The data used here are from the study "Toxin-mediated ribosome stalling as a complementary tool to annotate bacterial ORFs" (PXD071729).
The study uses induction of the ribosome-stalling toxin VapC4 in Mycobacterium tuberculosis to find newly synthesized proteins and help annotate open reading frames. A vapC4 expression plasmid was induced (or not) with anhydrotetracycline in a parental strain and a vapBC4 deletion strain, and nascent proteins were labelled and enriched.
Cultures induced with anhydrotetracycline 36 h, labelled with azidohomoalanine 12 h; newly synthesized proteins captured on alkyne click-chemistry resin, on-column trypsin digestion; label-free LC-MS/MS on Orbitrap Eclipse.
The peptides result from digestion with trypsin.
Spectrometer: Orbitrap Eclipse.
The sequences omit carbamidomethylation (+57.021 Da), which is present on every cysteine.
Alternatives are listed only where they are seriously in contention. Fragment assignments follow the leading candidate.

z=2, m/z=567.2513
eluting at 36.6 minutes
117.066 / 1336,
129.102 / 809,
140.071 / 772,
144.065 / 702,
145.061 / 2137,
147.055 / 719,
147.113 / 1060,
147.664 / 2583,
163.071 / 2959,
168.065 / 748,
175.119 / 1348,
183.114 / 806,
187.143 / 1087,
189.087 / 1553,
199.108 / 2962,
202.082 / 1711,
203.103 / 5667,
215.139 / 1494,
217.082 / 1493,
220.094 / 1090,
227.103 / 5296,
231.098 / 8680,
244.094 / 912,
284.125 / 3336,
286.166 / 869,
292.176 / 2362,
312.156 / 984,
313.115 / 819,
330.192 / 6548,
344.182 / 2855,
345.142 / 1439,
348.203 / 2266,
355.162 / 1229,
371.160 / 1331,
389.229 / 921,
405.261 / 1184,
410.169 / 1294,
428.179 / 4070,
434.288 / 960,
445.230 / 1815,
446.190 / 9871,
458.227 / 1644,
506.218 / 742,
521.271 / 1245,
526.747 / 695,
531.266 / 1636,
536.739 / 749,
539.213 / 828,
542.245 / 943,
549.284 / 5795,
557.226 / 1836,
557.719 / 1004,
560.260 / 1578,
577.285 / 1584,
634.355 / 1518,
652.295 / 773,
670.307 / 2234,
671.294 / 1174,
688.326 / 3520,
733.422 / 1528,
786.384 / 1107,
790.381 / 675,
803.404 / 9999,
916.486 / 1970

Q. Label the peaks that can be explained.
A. y2-18 at 145.061; y2 at 163.071; y3-18 at 202.082; a2 at 203.103; y3 at 220.094; b2 at 231.098; internal PEG at 284.125; b3 at 344.182; internal TDQ at 345.142; internal QPE at 355.162; internal PEGS at 371.160; y5-18 at 428.179; b4 at 445.230; y5 at 446.190; internal LTDQ at 458.227; b5-18 at 542.245; y6-17 at 557.226; b5 at 560.260; b6-18 at 670.307; b6-17 at 671.294; b6 at 688.326

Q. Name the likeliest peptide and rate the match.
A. {"TELTDQPEGSG": 0.99}

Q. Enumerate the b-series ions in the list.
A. b2, b3, b4, b5 and b6.

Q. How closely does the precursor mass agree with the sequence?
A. Against the calculated m/z of 567.2515, the error is -0.3 ppm.

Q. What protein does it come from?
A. Cysteine dioxygenase (Rv1065, O53413), residues 178 to 188.

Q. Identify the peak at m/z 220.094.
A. That peak, m/z 220.094, is y3: the last 3 residues (GSG), charge 1+.